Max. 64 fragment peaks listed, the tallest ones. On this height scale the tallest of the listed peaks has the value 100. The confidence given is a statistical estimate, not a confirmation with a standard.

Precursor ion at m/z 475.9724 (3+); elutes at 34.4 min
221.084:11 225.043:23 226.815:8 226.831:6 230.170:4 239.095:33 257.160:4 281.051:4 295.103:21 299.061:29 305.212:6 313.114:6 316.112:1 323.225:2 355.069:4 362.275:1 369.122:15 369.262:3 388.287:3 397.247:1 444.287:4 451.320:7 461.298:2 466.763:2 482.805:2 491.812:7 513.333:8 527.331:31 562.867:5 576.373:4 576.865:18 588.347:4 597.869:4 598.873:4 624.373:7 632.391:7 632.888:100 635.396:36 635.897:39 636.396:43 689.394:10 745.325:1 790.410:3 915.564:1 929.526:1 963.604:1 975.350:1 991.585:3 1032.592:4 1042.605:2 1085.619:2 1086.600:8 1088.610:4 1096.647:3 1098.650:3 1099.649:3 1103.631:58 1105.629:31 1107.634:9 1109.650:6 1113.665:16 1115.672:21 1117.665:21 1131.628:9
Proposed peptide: (+304.21)-K(+304.21)TGSAVVR
Assignment confidence: 90%
Mods: a TMTpro tag on the N-terminus and a TMTpro tag on K1
Elemental formula: C50[13C]14H114N14[15N]4O17
Calculated monoisotopic mass: 1424.8960 Da
Bonds covered: 5 of 7
From protein: Ribonuclease P protein component (rnpA, Q6MGL2)
Species: Bdellovibrio bacteriovorus
Order not shown by the fragments: G3-S4, V7-R8
Annotation: 588.347 y6 | 689.394 y7 | 369.262 b1^2 | 491.812 b4^2 | 527.331 b5^2 | 576.865 b6^2 | 257.160 y2-NH3 | 482.805 b4-H2O^2 | 305.212 tag ion

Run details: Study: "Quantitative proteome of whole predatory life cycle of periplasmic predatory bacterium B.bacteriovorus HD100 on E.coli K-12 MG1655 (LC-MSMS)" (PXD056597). Organism: Bdellovibrio bacteriovorus HD100. Experimental condition: strain: HD100 and K-12 MG1655; material: cell pellet; genotype: wild type; medium: Ca/HEPES buffer. The protein sample was treated with trypsin for digestion. MS used: Orbitrap Fusion Lumos.